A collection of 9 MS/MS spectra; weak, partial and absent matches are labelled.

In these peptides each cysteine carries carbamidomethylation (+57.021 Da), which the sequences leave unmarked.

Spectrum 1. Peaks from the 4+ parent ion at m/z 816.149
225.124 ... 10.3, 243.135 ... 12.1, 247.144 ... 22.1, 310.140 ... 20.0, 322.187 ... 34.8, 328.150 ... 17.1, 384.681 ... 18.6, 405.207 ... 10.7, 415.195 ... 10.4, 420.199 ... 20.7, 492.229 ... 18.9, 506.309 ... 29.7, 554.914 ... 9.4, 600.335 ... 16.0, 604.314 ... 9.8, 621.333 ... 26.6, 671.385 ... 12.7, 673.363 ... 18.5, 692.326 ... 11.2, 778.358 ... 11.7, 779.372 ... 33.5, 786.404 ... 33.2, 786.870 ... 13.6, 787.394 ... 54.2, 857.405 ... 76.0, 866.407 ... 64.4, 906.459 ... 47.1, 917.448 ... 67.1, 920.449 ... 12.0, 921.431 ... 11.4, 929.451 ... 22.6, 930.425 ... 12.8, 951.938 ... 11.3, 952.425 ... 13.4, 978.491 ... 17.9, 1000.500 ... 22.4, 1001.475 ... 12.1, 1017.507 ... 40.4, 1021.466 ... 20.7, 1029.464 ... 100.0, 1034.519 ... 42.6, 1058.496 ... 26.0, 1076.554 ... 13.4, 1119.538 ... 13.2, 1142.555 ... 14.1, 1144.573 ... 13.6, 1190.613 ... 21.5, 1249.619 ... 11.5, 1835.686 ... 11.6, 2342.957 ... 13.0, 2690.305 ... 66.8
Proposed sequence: ELPTEPPYTAYVGNLPFNTVQGDIDAIFR, carrying an aluminium ion in place of three protons (+23.958 Da) at an undetermined site (toss-up)
Ion assignments:
- y2 +FR, 322.187
- y4 +AI, 506.309
- y5 +D, 621.333
- y8 +GD(+23.96)I, 930.425
- y9 +Q, 1058.496
- y18++, 1000.500
- y22++, 1249.619
- b2 +EL, 243.135
- y5-NH3, 604.314
- b2-H2O, 225.124

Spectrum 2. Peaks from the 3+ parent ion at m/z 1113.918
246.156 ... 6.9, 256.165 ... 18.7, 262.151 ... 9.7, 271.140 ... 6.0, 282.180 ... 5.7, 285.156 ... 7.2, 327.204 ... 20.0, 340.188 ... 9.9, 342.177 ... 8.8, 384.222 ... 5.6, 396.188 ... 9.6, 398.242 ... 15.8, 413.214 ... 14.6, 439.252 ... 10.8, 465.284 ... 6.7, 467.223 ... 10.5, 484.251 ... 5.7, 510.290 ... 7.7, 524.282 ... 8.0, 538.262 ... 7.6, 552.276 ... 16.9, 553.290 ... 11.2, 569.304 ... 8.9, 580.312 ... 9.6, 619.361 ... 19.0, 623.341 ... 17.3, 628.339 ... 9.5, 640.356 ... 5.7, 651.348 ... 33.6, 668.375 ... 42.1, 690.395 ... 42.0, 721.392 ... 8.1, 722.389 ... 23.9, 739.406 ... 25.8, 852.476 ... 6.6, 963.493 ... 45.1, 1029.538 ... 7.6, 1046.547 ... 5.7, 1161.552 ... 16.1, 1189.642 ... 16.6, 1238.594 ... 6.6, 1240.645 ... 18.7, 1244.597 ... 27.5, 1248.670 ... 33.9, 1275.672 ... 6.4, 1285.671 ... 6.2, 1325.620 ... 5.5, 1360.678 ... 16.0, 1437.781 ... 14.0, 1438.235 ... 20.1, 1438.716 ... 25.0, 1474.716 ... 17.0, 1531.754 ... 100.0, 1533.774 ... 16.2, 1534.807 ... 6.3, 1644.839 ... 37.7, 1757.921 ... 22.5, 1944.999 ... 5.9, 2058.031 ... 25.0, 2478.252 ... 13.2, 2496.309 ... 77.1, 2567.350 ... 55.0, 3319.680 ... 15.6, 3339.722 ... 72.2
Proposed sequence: no peptide assigned

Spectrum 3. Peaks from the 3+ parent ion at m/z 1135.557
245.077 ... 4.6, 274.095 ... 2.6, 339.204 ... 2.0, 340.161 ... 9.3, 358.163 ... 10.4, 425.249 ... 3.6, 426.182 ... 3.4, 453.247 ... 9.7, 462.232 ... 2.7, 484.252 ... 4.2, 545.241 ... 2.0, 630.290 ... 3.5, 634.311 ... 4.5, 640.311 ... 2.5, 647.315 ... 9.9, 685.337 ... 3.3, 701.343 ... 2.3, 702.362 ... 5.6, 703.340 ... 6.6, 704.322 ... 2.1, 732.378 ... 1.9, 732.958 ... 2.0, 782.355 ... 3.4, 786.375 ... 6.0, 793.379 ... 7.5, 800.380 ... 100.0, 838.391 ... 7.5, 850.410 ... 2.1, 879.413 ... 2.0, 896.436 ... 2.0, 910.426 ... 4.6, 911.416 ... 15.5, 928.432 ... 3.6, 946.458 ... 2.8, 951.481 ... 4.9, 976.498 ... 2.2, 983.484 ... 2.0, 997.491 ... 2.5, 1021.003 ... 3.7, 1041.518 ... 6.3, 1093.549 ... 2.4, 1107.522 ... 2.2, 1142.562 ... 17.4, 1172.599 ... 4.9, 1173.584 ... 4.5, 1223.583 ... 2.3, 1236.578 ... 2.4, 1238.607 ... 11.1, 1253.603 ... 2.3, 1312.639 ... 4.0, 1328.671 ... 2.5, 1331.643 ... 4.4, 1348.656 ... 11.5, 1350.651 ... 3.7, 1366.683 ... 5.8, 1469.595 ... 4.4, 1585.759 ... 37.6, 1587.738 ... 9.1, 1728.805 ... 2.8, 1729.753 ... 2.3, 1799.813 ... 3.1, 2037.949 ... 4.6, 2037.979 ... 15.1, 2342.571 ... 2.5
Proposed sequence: LGQNAYPFNFTIPQNLPCSVTLQPGPEDTGK as its M+1 isotope (very likely)
Ion assignments:
- y8, 800.380
- y9 +Q, 928.432
- y10 +L, 1041.518
- y11 +T, 1142.562
- y13 +SV, 1328.671
- y15 +PC, 1585.759
- y15++, 793.379
- y19, 2037.979
- b5, 484.252
- b6 +Y, 647.315
- b11, 1253.603
- b12 +I, 1366.683
- y8-H2O, 782.355
- y9-H2O, 910.426
- y9-NH3, 911.416
- b6-NH3, 630.290
- b11-NH3, 1236.578
- b12-H2O, 1348.656
- int ED, 245.077
- int IPQ, 339.204
- int PQN, 340.161
- int IPQN, 453.247
- int PCSVT, 545.241

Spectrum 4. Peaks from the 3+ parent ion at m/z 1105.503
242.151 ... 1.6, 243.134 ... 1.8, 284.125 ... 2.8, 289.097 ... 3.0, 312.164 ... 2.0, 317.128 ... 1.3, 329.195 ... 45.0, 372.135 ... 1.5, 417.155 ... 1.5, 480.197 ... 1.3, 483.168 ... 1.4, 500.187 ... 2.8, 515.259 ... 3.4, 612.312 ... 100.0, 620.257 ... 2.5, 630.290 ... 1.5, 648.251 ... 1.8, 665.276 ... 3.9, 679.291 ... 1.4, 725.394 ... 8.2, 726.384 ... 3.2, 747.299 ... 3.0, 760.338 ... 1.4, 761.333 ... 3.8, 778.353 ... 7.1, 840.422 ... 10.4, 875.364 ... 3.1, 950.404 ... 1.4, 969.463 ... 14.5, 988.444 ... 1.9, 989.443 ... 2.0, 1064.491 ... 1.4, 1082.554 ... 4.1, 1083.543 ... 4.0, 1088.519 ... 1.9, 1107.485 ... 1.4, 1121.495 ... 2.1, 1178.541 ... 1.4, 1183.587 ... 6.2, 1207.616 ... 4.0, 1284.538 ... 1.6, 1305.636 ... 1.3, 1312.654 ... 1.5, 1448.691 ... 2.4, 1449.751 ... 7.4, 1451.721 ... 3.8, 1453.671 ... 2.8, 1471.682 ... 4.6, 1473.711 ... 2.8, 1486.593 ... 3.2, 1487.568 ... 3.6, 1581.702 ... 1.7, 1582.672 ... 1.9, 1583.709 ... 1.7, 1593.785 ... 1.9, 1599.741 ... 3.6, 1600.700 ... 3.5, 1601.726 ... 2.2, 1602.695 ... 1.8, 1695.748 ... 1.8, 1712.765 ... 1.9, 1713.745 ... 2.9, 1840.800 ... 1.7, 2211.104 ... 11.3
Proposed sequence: VCGYNALGDGNYSDIIQCQTLEDIPGEPGR as its M+3 isotope (very likely)
Ion assignments:
- y3 +PGR, 329.195
- y5 +GE, 515.259
- y6 +P, 612.312
- y7 +I, 725.394
- y8 +D, 840.422
- y9 +E, 969.463
- y10 +L, 1082.554
- y11 +T, 1183.587
- y13 +CQ, 1471.682
- y14 +Q, 1599.741
- b3 +VCG, 317.128
- b4 +Y, 480.197
- b6 +NA, 665.276
- b7 +L, 778.353
- b9 +GD, 950.404
- b12 +GNY, 1284.538
- b14 +SD, 1486.593
- b16 +II, 1712.765
- b17 +Q, 1840.800
- y3-NH3, 312.164
- y13-H2O, 1453.671
- b6-NH3, 648.251
- b7-H2O, 760.338
- b7-NH3, 761.333
- b15-NH3, 1582.672
- b16-NH3, 1695.748
- int IQ, 242.151
- int LE, 243.134
- int PGE, 284.125
- int QC, 289.097
- int QCQ, 417.155

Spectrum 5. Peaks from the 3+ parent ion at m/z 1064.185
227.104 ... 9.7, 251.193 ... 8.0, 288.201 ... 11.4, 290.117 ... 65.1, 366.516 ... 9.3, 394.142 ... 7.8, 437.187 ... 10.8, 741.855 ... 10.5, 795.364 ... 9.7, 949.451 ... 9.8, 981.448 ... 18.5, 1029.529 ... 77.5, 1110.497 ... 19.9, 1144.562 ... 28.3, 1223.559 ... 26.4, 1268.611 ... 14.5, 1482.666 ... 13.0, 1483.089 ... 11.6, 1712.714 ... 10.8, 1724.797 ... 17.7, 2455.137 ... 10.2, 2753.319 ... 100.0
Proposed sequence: AAM(+15.99)FPETVMEGSVIHSTQIDPSQQTNVQK as its M+1 isotope (toss-up)
Ion assignments:
- y9, 1029.529
- y10 +D, 1144.562
- y25, 2753.319
- b3 +AAM(+15.99), 290.117
- b4 +F, 437.187
- b23-H2O, 2455.137
- int PE, 227.104

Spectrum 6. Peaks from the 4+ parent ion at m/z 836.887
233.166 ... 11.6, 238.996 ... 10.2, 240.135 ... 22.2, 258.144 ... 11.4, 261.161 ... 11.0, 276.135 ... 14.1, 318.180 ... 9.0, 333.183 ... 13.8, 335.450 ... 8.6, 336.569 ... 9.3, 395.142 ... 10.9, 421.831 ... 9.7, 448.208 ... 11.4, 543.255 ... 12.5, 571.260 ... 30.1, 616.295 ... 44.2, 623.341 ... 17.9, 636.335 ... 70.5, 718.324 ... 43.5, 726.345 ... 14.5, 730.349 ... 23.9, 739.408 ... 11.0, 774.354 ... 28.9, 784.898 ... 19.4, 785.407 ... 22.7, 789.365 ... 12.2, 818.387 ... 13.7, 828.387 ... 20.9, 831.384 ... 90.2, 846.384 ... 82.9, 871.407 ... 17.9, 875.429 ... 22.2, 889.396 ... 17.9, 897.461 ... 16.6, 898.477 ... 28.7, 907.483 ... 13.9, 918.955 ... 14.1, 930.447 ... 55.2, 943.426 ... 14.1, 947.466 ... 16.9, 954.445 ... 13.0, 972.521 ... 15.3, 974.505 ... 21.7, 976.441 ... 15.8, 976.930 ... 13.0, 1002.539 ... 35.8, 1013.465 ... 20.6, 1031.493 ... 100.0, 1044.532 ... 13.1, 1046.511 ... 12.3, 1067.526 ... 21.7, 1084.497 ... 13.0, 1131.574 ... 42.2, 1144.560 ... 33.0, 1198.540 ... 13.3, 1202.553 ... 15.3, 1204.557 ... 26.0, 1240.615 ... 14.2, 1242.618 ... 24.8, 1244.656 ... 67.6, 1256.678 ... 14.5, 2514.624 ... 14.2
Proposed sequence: DLSCFIIEGAEREDEGNYTITVTNPAGEDK as its M+1 isotope (likely); DLSCFIIEGAEREDEGN(+0.98)YTITVTNPAGEDK (long shot)
Either deamidation, or the instrument picked a heavier isotope.
Ion assignments for the leading candidate:
- y4, 448.208
- y6 +PA, 616.295
- y7 +N, 730.349
- y8 +T, 831.384
- y9 +V, 930.447
- y10 +T, 1031.493
- y18++, 976.930
- y22+++, 789.365
- y16-NH3++, 846.384
- b6-H2O, 718.324
- b21-H2O++, 1198.540
- int SCF, 395.142

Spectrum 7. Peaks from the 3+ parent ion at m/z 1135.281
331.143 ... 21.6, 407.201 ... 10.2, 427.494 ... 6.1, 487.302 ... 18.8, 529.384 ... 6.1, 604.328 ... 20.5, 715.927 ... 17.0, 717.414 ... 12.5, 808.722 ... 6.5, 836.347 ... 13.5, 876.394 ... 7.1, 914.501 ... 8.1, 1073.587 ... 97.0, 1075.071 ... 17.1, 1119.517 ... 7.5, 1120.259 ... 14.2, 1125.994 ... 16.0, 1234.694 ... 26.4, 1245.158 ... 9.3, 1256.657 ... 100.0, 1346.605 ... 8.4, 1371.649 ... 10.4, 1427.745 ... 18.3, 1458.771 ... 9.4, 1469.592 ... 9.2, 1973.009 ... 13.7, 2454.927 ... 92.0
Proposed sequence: RRPVPLIITPTGEGQSTNIDAAAEANLEALQR as its M+2 isotope (toss-up)
Ion assignments:
- y4, 487.302
- y8, 914.501
- y12, 1256.657
- b13++, 715.927
- b20++, 1073.587

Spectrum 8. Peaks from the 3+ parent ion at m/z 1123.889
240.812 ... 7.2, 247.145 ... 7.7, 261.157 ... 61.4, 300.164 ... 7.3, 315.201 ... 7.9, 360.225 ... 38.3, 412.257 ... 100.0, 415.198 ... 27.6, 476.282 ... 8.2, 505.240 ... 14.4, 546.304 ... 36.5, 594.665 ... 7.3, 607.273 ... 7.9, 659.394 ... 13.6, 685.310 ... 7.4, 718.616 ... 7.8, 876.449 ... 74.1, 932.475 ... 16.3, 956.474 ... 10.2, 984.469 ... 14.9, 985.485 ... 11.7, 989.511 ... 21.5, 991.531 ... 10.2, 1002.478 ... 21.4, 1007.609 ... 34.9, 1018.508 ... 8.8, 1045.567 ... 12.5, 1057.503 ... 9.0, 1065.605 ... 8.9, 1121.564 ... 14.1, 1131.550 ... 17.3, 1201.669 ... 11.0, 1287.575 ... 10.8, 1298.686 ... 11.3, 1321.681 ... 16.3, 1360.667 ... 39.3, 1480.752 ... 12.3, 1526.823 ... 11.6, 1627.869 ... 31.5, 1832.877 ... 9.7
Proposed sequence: LWDVGSGTSVSTFSLGSDVLDQQLGCLWVNK as its M+1 isotope (very likely)
Ion assignments:
- y2 +NK, 261.157
- y3 +V, 360.225
- y4 +W, 546.304
- y5 +L, 659.394
- y7 +GC, 876.449
- y8 +L, 989.511
- y11 +DQQ, 1360.667
- y28+++, 985.485
- b3 +LWD, 415.198
- b10, 1002.478
- y20-H2O++, 1131.550
- b10-H2O, 984.469

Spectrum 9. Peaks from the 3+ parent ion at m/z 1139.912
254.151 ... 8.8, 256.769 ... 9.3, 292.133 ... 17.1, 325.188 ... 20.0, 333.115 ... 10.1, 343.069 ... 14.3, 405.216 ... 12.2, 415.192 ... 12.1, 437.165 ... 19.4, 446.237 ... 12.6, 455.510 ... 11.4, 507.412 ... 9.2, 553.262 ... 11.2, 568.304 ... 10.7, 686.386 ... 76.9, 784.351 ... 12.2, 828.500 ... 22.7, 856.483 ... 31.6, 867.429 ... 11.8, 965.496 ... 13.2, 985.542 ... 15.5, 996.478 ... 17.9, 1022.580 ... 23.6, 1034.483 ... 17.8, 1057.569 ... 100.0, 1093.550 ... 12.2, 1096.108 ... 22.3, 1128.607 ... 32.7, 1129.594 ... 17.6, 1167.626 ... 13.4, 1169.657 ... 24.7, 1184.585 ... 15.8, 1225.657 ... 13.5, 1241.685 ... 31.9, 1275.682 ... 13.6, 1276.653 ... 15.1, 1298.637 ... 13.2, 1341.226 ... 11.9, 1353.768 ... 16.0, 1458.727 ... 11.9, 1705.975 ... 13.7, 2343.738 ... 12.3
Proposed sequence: SAYDSTIETMQFPQ(+0.98)IHTIAIIAEGIPEALTR (likely)
Ion assignments:
- y6, 686.386
- y8 +GI, 856.483
- y9 +E, 985.542
- y11 +IA, 1169.657
- y13 +AI, 1353.768
- y19++, 1022.580
- y20++ +F, 1096.108
- y22++ +MQ, 1225.657
- b4, 437.165

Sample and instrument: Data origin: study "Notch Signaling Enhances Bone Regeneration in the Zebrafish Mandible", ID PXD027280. The analysed material came from Danio rerio. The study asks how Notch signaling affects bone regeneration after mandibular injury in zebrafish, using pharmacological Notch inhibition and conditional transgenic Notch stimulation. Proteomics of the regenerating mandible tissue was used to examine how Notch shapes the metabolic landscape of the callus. Proteolysis was carried out with trypsin. Which instrument? Q Exactive HF. Charge deconvolution was applied to those fragments whose charge was readable.